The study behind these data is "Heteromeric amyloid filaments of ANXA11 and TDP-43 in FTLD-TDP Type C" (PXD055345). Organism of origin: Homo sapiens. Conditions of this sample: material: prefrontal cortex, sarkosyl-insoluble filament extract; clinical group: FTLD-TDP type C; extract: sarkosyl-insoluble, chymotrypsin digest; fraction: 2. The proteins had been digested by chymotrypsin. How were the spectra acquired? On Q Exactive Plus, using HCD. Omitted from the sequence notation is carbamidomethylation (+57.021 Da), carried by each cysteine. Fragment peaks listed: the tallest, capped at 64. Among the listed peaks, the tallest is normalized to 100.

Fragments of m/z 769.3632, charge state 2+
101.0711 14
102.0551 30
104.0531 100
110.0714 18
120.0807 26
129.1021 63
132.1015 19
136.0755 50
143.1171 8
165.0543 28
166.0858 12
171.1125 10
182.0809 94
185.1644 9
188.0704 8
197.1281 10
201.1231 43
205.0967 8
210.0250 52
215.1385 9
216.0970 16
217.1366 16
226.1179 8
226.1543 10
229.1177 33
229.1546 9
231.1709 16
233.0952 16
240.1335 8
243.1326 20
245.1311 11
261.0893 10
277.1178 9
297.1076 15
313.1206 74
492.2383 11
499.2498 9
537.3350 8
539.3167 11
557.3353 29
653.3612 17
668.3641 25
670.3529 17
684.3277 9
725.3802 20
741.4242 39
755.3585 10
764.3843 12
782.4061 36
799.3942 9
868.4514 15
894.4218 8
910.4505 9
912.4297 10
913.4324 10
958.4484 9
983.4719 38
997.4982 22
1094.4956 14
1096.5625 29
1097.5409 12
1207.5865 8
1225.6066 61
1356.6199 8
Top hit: DLSQGGPKEALEMY (confidence 90%)
Modified residues: none; Formula: C66H104N16O24S; Mass error: -0.8 ppm; Intensity explained: 51%; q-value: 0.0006; From protein: Diacylglycerol kinase zeta (DGKZ, Q13574); Species: Homo sapiens; Observed mass: 1536.712 Da; Residues whose order the peaks leave open: D1-L2, S3-E9
Assignments: 101.0711: Q immonium, 102.0551: E immonium, 104.0531: M immonium, 136.0755: Y immonium, 182.0809: y1, 201.1231: a2, 215.1385: LE-CO internal, 216.0970: SQ internal, 226.1543: PK internal, 229.1177: b2, 233.0952: EM-CO internal, 243.1326: LE internal, 261.0893: EM internal, 313.1206: y2, 492.2383: b10^2, 539.3167: PKEAL internal, 894.4218: b9-H2O, 912.4297: b9, 913.4324: b9 iso1, 983.4719: b10, 1096.5625: b11, 1207.5865: b12-H2O, 1225.6066: b12, 1356.6199: b13